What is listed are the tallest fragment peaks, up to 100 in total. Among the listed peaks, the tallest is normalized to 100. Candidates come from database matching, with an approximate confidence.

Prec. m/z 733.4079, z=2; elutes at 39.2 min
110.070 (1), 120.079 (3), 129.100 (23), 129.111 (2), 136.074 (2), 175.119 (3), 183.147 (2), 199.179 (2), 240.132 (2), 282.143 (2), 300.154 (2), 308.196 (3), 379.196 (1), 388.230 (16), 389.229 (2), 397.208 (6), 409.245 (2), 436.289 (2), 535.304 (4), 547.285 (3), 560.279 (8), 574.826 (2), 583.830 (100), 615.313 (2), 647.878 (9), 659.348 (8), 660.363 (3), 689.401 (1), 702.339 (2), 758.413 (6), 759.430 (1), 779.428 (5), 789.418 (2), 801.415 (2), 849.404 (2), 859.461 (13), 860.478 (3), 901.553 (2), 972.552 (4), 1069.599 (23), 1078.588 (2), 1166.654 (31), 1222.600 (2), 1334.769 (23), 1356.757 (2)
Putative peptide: [Acetyl]-EKPPITVVGDVGGR, high, 99%
Chemical formula: C64H108N18O21; Precursor mass error: +5.2 ppm; Bond coverage: 10 of 13; Measured neutral mass: 1464.801 Da
Matched peaks:
  583.830 y12++
  1166.654 y12
  1069.599 y11
  388.230 y4
  859.461 y9
  647.878 y13++
  560.279 y6
  659.348 y7
  758.413 y8
  397.208 b3
  535.304 y11++
  972.552 y10
  308.196 PPI internal
  175.119 y1
  282.143 b2-H2O
  574.826 y12-H2O++
  1078.588 b10
  436.289 KPPI internal
  300.154 b2
  409.245 PPIT internal
  379.196 b3-H2O

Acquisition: The sample derives from Homo sapiens. The enzyme used for digestion was trypsin. Fragmentation | HCD.